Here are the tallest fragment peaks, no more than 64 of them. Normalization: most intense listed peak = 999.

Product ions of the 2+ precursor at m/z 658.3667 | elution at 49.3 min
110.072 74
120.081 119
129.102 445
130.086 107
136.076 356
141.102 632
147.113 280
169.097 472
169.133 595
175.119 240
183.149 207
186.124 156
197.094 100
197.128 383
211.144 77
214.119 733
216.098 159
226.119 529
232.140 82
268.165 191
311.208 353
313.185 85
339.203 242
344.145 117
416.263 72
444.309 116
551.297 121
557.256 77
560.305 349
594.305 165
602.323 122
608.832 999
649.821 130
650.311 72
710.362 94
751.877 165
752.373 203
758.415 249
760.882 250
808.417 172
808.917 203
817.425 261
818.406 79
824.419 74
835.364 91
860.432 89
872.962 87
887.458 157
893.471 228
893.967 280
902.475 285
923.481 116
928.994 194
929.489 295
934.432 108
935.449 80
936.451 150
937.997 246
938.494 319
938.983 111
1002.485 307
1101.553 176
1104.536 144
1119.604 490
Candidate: VPPVAENSVYIK [0.90]
Modified residues: none | Elemental formula: C61H98N14O18 | Bonds covered: 5 of 11 | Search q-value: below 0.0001 | Source protein: Polyadenylate binding protein (Esi_0023_0153, D8LJ02) | Residues: 226-237 | Neutral mass: 1314.719 Da
Annotated peaks:
| m/z | ion |
|---|---|
| 608.832 | y11++ |
| 169.133 | a2 |
| 1119.604 | y10 |
| 129.102 | y1-H2O |
| 197.128 | b2 |
| 136.076 | immonium Y |
| 560.305 | y10++ |
| 147.113 | y1 |
| 893.471 | b9 |
| 268.165 | internal PVA |
| 551.297 | y10-H2O++ |
| 923.481 | y8 |
| 130.086 | y1-NH3 |

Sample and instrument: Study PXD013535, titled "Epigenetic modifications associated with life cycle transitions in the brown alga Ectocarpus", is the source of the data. The sample derives from Ectocarpus siliculosus. Experimental condition: strain: Ec32; material: histones from isolated nuclei; extract: acid-extracted histones, SDS-PAGE gel band, protease digest. Protease: trypsin. These are HCD spectra acquired on Q Exactive HF-X.